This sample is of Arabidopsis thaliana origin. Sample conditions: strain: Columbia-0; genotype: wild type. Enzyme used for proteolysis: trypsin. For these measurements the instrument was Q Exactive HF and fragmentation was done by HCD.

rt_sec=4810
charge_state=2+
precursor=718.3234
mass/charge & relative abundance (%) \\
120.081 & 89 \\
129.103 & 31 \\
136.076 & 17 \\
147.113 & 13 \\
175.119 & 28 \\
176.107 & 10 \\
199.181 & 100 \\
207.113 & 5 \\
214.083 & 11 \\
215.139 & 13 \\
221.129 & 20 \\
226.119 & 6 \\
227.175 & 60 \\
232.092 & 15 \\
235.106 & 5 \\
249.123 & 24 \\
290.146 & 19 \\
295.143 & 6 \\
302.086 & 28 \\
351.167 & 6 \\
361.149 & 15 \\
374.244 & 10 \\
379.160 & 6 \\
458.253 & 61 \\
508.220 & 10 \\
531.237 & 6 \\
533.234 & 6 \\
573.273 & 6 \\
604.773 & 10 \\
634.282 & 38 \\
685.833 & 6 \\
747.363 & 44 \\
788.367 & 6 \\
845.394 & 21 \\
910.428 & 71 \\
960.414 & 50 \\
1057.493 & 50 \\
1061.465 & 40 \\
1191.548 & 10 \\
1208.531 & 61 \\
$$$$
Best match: SGSFFYLTQDDR
Estimated confidence: 90%
Modified residues: none
Calculated monoisotopic mass: 1434.6416 Da
Mass error: -6.5 ppm
Matched intensity: 44%
Bonds covered: 8 of 11
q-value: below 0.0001
Fragment matches:
175.12 → y1+
290.15 → y2+
533.23 → y4+
634.28 → y5+
747.36 → y6+
910.43 → y7+
1057.49 → y8+
232.09 → b3+
379.16 → b4+
214.08 → b3-H2O+
361.15 → b4-H2O+
508.22 → b5-H2O+
351.17 → a4+
207.11 → int SF-CO
215.14 → int LT
235.11 → int SF
295.14 → int FF
120.08 → immonium F
136.08 → immonium Y
Likely co-fragmented peptide: IIFTNGSEDPWR, charge 2, m/z 717.86; its peaks: b2+ 227.18, b3+ 374.24, y3+ 458.25, y8+ 960.41, y9+ 1061.47, y10+ 1208.53